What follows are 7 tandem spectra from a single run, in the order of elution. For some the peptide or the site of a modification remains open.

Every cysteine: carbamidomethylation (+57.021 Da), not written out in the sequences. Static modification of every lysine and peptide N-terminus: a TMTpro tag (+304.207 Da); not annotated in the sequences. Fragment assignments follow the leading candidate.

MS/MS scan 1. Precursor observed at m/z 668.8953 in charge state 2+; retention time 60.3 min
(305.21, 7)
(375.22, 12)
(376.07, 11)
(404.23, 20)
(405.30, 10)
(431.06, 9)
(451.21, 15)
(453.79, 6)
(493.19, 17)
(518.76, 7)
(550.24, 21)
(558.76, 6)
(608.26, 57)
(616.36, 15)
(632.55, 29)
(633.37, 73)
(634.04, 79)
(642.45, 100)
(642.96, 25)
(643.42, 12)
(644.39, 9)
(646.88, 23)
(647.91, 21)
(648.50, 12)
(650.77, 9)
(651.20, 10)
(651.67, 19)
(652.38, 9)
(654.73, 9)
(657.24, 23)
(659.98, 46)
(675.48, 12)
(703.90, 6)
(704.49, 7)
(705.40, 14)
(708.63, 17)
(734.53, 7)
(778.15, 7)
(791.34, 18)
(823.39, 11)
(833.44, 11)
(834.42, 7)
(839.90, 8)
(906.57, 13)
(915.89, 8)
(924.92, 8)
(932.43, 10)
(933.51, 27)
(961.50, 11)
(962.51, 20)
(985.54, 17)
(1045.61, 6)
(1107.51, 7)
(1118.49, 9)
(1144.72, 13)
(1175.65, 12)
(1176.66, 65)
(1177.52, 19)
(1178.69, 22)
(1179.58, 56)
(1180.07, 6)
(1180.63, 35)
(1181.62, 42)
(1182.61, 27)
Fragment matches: 375.22 (y3 +TVR) | 704.49 (y6 +TVE) | 833.44 (y7 +E) | 932.43 (y8 +V) | 404.23 (b1 +V) | 632.55 (b3 +VE) | 961.50 (b6 +TVE) | 1045.61 (b7-NH3) | 834.42 (y7 isotope)
Putative peptide: VVETVETVR via the M+1 peak
Certainty: 40%

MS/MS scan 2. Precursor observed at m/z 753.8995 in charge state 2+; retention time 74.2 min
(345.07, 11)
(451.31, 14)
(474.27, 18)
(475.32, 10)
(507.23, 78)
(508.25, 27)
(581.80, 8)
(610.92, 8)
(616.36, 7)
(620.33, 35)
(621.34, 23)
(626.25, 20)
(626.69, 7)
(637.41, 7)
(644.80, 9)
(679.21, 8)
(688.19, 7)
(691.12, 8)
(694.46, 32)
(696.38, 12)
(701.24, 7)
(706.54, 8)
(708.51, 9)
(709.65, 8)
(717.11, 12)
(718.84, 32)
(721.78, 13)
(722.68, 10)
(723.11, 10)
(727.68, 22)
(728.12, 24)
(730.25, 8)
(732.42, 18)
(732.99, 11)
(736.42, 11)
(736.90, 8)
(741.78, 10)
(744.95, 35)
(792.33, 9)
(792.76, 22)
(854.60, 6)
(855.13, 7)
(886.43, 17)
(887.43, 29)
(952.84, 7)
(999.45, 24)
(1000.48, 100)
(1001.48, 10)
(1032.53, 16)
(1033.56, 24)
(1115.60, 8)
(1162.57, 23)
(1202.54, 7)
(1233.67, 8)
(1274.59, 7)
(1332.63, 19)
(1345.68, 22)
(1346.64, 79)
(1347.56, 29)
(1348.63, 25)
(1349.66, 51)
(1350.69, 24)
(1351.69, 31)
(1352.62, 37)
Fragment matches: 345.07 (y3 +AVR) | 474.27 (y4 +E) | 886.43 (y7 +PWE) | 999.45 (y8 +L) | 507.23 (b2 +SD) | 620.33 (b3 +L) | 1032.53 (b6 +PWE) | 508.25 (b2 isotope)
Putative peptide: SDLPWEEAVR via the M+1 peak
Certainty: 45%

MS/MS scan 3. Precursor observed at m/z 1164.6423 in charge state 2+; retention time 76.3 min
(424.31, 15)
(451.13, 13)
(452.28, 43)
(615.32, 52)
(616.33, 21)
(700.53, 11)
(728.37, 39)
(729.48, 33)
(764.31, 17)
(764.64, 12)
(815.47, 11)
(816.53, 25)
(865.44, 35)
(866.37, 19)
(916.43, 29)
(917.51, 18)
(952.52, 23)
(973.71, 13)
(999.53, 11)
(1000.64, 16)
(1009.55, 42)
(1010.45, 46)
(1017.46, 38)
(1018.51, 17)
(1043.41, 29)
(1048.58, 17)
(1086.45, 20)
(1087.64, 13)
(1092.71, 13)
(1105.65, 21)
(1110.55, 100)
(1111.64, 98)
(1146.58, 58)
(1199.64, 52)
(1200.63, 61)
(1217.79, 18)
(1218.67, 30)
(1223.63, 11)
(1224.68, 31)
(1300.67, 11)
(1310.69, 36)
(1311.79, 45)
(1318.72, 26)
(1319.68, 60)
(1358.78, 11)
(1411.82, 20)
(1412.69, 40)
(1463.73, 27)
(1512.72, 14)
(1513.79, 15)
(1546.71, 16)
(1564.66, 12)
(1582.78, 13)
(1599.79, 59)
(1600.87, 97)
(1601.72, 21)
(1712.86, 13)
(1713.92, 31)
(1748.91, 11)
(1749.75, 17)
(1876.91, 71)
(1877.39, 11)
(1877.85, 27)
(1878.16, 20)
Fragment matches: 451.13 (y1 +K) | 764.31 (y4 +GQQ) | 865.44 (y5 +T) | 952.52 (y6 +S) | 1009.55 (y7 +G) | 1110.55 (y8 +T) | 1223.63 (y9 +I) | 1310.69 (y10 +S) | 1411.82 (y11 +T) | 1512.72 (y12 +T) | 1599.79 (y13 +S) | 1712.86 (y14 +I) | 452.28 (b1 +F) | 615.32 (b2 +Y) | 728.37 (b3 +I) | 815.47 (b4 +S) | 916.43 (b5 +T) | 1017.46 (b6 +T) | 1318.72 (b9 +SIT) | 1748.91 (b14) | 1876.91 (b15 +Q) | 1582.78 (y13-NH3) | 999.53 (b6-H2O) | 1086.45 (b7-H2O) | 1199.64 (b8-H2O) | 1300.67 (b9-H2O) | 424.31 (a1) | 700.53 (a3) | 616.33 (b2 isotope) | 866.37 (y5 isotope) | 917.51 (b5 isotope) | 1018.51 (b6 isotope) | 1087.64 (b7-H2O isotope) | 1513.79 (y12 isotope)
Putative peptide: FYISTTSITGSTGQQK via the M+1 peak
Certainty: 99%
Order not shown by the fragments: G13-Q14

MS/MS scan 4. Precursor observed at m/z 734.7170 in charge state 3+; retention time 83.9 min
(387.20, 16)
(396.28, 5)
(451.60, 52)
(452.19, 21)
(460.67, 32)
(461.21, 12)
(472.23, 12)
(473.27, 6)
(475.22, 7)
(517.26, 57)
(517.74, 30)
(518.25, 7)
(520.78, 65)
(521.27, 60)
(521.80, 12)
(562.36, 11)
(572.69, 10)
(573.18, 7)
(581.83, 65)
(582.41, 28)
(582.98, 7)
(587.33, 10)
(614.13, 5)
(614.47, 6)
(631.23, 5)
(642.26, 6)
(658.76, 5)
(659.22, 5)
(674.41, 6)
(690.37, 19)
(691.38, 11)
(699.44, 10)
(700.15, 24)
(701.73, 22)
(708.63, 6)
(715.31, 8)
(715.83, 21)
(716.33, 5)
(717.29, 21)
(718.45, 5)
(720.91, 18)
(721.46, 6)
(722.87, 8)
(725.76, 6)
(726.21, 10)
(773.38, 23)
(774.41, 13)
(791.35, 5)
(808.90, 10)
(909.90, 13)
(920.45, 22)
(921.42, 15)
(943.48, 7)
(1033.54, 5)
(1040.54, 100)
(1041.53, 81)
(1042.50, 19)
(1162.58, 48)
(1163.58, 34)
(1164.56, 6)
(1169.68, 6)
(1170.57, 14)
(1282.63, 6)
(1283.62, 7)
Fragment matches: 472.23 (y4) | 587.33 (y5 +D) | 773.38 (y6 +W) | 387.20 (y6++) | 943.48 (y8 +GL) | 1040.54 (y9 +P) | 520.78 (y9++) | 1169.68 (y10 +E) | 1282.63 (y11 +L) | 562.36 (b3 +N(deam)AA) | 690.37 (b4 +Q) | 791.35 (b5 +T) | 920.45 (b6 +E) | 1033.54 (b7 +L) | 517.26 (b7++) | 1162.58 (b8 +E) | 581.83 (b8++) | 658.76 (b10++ +PG) | 715.83 (b11++ +L) | 808.90 (b12++ +W) | 909.90 (b14++ +DS) | 572.69 (b8-H2O++) | 921.42 (b6 isotope) | 1041.53 (y9 isotope) | 1163.58 (b8 isotope)
Putative peptide: N(deam)AAQTELEPGLWDSPLR
Certainty: 85%
Close rivals: NAAQ(deam)TELEPGLWDSPLR (10%)
Too few site-determining ions to place the modification firmly.
Order not shown by the fragments: N1-A3, P15-R17

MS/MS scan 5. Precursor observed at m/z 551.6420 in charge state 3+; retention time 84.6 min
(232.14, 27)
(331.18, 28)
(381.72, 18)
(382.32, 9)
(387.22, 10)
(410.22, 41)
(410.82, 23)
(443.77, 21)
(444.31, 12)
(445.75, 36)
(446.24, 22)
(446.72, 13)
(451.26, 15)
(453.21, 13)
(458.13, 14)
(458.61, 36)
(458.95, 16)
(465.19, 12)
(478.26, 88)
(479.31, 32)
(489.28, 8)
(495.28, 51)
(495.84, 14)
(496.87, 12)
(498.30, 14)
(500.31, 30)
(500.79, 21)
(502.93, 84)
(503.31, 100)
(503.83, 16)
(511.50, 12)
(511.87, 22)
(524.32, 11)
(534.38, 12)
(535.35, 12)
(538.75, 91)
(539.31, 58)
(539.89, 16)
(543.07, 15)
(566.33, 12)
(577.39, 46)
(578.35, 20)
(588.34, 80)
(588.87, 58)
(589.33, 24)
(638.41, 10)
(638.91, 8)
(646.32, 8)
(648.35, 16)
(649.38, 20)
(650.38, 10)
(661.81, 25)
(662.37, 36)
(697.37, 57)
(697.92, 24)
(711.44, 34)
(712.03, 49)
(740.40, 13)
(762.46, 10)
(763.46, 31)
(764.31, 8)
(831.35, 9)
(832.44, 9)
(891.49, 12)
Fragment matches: 232.14 (y2 +GR) | 331.18 (y3 +V) | 478.26 (y4 +F) | 577.39 (y5 +V) | 648.35 (y6 +A) | 763.46 (y7 +D) | 382.32 (y7++) | 891.49 (y9 +GA) | 502.93 (y10++ +L) | 489.28 (b2 +AL) | 649.38 (b3 +C) | 762.46 (b4 +L) | 445.75 (b6++ +GA) | 538.75 (b8++ +DA) | 588.34 (b9++ +V) | 661.81 (b10++ +F) | 711.44 (b11++ +V) | 740.40 (b12++ +G) | 479.31 (y4 isotope) | 578.35 (y5 isotope) | 650.38 (b3 isotope) | 764.31 (y7 isotope)
Putative peptide: ALCLGADAVFVGR
Certainty: 99%
Order not shown by the fragments: A1-L2, G5-A6

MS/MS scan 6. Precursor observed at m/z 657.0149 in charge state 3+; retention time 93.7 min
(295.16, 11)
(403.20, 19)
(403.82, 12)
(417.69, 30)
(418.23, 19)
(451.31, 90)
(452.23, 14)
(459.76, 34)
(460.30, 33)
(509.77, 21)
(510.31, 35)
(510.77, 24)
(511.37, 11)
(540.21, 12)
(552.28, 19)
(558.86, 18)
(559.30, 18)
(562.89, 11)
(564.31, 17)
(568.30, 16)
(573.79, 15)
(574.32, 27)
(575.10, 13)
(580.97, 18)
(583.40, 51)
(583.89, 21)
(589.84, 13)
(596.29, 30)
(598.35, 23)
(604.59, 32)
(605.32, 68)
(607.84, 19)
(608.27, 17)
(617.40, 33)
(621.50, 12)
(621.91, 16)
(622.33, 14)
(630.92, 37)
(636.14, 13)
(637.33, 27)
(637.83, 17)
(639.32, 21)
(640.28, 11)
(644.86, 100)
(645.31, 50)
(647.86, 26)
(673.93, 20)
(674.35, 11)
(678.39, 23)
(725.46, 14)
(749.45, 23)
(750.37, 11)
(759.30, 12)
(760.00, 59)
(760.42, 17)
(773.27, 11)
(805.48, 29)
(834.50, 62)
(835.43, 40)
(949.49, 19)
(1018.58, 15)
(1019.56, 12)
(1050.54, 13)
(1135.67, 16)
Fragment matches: 460.30 (y4) | 574.32 (y6 +GG) | 834.50 (y8 +PY) | 417.69 (y8++) | 949.49 (y9 +D) | 1050.54 (y10 +T) | 805.48 (b3 +WWQ) | 835.43 (y8 isotope)
Putative peptide: WWQLTDPYGGLATR via the M+1 peak
Certainty: 70%

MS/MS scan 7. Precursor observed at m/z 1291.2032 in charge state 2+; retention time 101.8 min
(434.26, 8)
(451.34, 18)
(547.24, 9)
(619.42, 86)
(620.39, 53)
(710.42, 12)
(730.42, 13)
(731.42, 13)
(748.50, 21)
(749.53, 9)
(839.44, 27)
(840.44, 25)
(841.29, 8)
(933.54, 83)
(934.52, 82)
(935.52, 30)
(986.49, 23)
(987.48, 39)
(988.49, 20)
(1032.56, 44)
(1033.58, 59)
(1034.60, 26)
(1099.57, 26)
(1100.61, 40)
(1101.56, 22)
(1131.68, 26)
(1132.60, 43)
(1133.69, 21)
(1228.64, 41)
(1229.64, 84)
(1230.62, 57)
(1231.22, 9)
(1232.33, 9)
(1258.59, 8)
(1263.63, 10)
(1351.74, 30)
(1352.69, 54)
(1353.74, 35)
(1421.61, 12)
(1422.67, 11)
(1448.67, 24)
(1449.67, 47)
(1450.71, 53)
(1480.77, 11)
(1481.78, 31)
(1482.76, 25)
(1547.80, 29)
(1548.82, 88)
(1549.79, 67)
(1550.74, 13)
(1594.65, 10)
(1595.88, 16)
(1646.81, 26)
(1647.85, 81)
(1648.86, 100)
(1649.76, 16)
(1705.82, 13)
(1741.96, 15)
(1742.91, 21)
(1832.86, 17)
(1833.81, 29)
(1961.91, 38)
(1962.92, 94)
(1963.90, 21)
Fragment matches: 451.34 (y1 +K) | 619.42 (y3 +PA) | 748.50 (y4 +E) | 934.52 (y6 +GQ(deam)) | 1033.58 (y7 +V) | 1132.60 (y8 +V) | 1352.69 (y10 +GY) | 1481.78 (y11 +E) | 1741.96 (y13 +FL) | 434.26 (b1 +E) | 547.24 (b2 +I) | 710.42 (b3 +Y) | 839.44 (b4 +E) | 986.49 (b5 +F) | 1099.57 (b6 +L) | 1228.64 (b7 +E) | 1448.67 (b9 +GY) | 1547.80 (b10 +V) | 1646.81 (b11 +V) | 1832.86 (b13 +GQ(deam)) | 1961.91 (b14 +E) | 730.42 (y4-H2O) | 749.53 (y4 isotope) | 935.52 (y6 isotope) | 1034.60 (y7 isotope) | 1133.69 (y8 isotope) | 1353.74 (y10 isotope) | 1482.76 (y11 isotope)
Putative peptide: EIYEFLEGYVVGQ(deam)EPAK via the M+1 peak
Certainty: 75%
Close rivals: EIYEFLEGYVVGQEPAK via the M+2 peak (15%)
The extra dalton could be deamidation or an isotope peak.

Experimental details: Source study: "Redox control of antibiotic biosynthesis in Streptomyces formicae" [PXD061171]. The sample originates from Streptomyces formicae. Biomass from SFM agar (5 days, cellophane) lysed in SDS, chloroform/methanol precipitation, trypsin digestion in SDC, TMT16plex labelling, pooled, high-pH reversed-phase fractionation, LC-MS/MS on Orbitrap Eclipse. Sample details: material: whole-cell biomass; medium: SFM agar; time: 5 days growth. Digestion enzyme: trypsin. The measurements used Orbitrap Eclipse as the mass spectrometer and CID for fragmentation. Expect fragment mass errors of up to 0.5 m/z.